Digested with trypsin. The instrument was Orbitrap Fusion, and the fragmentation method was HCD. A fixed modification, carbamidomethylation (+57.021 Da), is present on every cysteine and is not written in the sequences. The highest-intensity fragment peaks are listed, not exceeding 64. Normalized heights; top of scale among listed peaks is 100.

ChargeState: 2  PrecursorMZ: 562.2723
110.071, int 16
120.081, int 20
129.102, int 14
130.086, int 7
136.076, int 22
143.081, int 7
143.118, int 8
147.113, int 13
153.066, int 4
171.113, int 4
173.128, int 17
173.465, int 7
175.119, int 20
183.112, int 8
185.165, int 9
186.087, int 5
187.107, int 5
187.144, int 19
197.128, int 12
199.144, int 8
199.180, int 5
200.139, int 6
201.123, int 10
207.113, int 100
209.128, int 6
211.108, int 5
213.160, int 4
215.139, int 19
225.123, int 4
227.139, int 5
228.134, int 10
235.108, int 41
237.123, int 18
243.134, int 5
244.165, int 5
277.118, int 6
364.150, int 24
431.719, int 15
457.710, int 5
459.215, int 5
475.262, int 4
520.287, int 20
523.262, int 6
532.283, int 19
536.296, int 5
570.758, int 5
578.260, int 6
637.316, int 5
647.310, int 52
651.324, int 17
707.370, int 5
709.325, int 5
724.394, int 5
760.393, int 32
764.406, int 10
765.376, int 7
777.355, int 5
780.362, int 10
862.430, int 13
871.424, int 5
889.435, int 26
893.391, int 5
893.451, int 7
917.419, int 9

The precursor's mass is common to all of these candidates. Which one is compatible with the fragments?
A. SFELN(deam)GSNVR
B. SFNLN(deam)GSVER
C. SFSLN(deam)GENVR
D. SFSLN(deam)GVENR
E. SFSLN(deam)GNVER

Answer: A

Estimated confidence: confident, 99%
Ions assigned: 120.081 = imm(F), 175.119 = y1, 207.113 = a2, 215.139 = EL-CO internal, 225.123 = EL-H2O internal, 235.108 = b2, 243.134 = EL internal, 277.118 = FE internal, 364.150 = b3, 475.262 = y4, 532.283 = y5, 647.310 = y6, 760.393 = y7, 871.424 = y8-H2O, 889.435 = y8